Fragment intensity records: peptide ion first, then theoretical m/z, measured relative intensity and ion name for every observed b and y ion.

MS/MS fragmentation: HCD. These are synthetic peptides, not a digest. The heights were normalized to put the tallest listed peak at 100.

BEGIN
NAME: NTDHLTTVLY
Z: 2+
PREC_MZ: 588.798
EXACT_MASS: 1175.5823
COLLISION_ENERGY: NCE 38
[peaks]
182.081 : 100.0 = y(1)
216.098 : 3.4 = b(2)
295.165 : 36.9 = y(2)
468.184 : 52.8 = b(4)
581.268 : 61.1 = b(5)
682.315 : 31.7 = b(6)
783.363 : 38.5 = b(7)
882.432 : 24.3 = b(8)
995.516 : 3.4 = b(9)
END

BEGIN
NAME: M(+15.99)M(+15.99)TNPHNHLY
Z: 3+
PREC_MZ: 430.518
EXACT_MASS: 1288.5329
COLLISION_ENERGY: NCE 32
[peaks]
182.081 : 100.0 = y(1)
295.078 : 15.3 = b(2)
295.165 : 34.3 = y(2)
342.167 : 13.4 = y(5)++
372.644 : 4.4 = b(6)++
390.693 : 56.0 = y(6)++
429.665 : 20.0 = b(7)++
432.224 : 14.4 = y(3)
447.714 : 8.4 = y(7)++
498.195 : 5.3 = b(8)++
510.169 : 11.4 = b(4)
546.267 : 23.9 = y(4)
683.326 : 18.6 = y(5)
780.379 : 32.3 = y(6)
858.323 : 12.3 = b(7)
END

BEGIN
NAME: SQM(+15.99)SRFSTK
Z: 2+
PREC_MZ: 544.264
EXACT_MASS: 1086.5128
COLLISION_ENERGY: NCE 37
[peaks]
147.113 : 100.0 = y(1)
216.098 : 81.2 = b(2)
248.160 : 31.0 = y(2)
335.193 : 14.9 = y(3)
363.133 : 5.6 = b(3)
436.718 : 6.5 = y(7)++
482.261 : 10.7 = y(4)
500.748 : 5.6 = y(8)++
606.266 : 9.5 = b(5)
638.362 : 11.0 = y(5)
725.394 : 51.2 = y(6)
753.335 : 5.1 = b(6)
840.367 : 14.2 = b(7)
872.429 : 47.7 = y(7)
941.415 : 16.1 = b(8)
END